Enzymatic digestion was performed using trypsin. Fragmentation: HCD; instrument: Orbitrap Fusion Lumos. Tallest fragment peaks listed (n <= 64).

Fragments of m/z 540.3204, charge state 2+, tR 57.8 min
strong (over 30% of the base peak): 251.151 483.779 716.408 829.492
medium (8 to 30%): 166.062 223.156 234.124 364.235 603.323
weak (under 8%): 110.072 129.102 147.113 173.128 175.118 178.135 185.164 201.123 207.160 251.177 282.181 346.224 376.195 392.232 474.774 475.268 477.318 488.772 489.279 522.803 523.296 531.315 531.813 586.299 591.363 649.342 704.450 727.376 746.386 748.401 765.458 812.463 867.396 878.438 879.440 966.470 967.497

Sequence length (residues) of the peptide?
The peptide is 10 residues long.

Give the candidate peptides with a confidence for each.
1. LHLLNLGGSR	high, 99%

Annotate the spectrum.
829.492 -> y8, 251.151 -> b2, 716.408 -> y7, 483.779 -> y9^2, 364.235 -> b3, 603.323 -> y6, 223.156 -> a2, 376.195 -> y4, 489.279 -> y5, 110.072 -> Imm-H, 531.813 -> precursor-NH3^2, 531.315 -> precursor-H2O^2, 477.318 -> b4, 475.268 -> y9-NH3^2, 704.450 -> b6, 812.463 -> y8-NH3, 591.363 -> b5, 346.224 -> b3-H2O, 175.118 -> y1, 586.299 -> y6-NH3, 474.774 -> y9-H2O^2

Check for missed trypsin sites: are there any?
Missed cleavages: none.